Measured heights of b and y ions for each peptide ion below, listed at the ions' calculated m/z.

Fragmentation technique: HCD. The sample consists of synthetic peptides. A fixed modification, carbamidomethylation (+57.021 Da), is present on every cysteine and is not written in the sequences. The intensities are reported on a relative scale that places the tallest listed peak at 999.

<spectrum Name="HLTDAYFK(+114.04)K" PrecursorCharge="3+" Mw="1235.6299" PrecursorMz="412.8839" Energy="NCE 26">
<mz_array>147.113 251.150 269.635 352.198 389.251 467.225 536.319 538.262 699.382 701.325 770.420 848.394 885.446</mz_array>
<intensity_array>70 380 20 60 80 589 180 999 40 210 20 80 10</intensity_array>
<ann>"y1" "b2" "b5^2" "b3" "y2" "b4" "y3" "b5" "y4" "b6" "y5" "b7" "y6"</ann>
</spectrum>

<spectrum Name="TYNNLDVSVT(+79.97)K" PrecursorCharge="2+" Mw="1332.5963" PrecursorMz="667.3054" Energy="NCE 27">
<mz_array>147.113 265.118 328.127 379.161 427.195 493.204 514.227 535.250 606.288 613.296 616.782 721.315 728.323 820.384 841.407 955.450 1069.493 1232.556</mz_array>
<intensity_array>60 500 80 100 30 100 370 70 120 220 90 60 529 50 290 380 999 30</intensity_array>
<ann>"y1" "b2" "y2" "b3" "y3" "b4" "y4" "y9^2" "b5" "y5" "y10^2" "b6" "y6" "b7" "y7" "y8" "y9" "y10"</ann>
</spectrum>

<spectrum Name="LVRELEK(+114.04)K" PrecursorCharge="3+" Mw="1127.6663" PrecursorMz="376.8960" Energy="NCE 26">
<mz_array>147.113 213.160 249.655 306.197 369.261 389.251 458.764 498.303 508.298 518.293 611.388 631.377 740.430</mz_array>
<intensity_array>100 40 20 10 20 130 370 110 999 50 60 10 110</intensity_array>
<ann>"y1" "b2" "b4^2" "b5^2" "b3" "y2" "y6^2" "b4" "y7^2" "y3" "b5" "y4" "b6"</ann>
</spectrum>

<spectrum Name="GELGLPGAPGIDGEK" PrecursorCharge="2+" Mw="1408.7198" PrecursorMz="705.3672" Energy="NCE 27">
<mz_array>187.071 300.155 333.177 357.177 448.204 470.261 470.740 527.282 612.335 695.372 715.362 786.399 843.421 940.473 1053.557 1110.579</mz_array>
<intensity_array>40 80 10 170 10 170 200 30 10 30 120 20 30 999 20 50</intensity_array>
<ann>"b2" "b3" "y3" "b4" "y4" "b5" "y10^2" "y11^2" "y13^2" "b8" "y7" "y8" "y9" "y10" "y11" "y12"</ann>
</spectrum>

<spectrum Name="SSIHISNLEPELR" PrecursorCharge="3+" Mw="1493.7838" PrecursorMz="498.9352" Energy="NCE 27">
<mz_array>175.119 257.653 288.203 370.190 417.246 425.214 426.732 491.254 514.298 538.298 625.330 643.341 739.373 852.457 981.500</mz_array>
<intensity_array>30 260 130 20 40 40 40 10 999 60 70 80 220 230 40</intensity_array>
<ann>"y1" "y4^2" "y2" "b7^2" "y3" "b4" "b8^2" "b9^2" "y4" "b5" "b6" "y5" "b7" "b8" "b9"</ann>
</spectrum>

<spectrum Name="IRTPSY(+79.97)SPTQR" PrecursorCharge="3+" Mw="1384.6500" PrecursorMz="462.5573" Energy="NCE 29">
<mz_array>175.119 251.143 270.192 294.659 303.178 371.240 399.681 404.225 443.197 468.293 501.278 508.216 555.325 588.310 636.790 798.355 831.340 885.387 918.372</mz_array>
<intensity_array>90 500 90 90 120 180 70 330 70 30 999 40 330 350 50 200 80 170 30</intensity_array>
<ann>"y1" "y4^2" "b2" "y5^2" "y2" "b3" "b6^2" "y3" "b7^2" "b4" "y4" "y8^2" "b5" "y5" "y10^2" "b6" "y6" "b7" "y7"</ann>
</spectrum>

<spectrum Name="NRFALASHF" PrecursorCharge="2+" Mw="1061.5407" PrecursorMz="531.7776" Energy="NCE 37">
<mz_array>166.086 271.151 303.145 390.177 418.220 449.238 489.257 602.341 673.378 760.410</mz_array>
<intensity_array>999 90 340 90 70 90 160 230 370 939</intensity_array>
<ann>"y1" "b2" "y2" "y3" "b3" "b8^2" "b4" "b5" "b6" "b7"</ann>
</spectrum>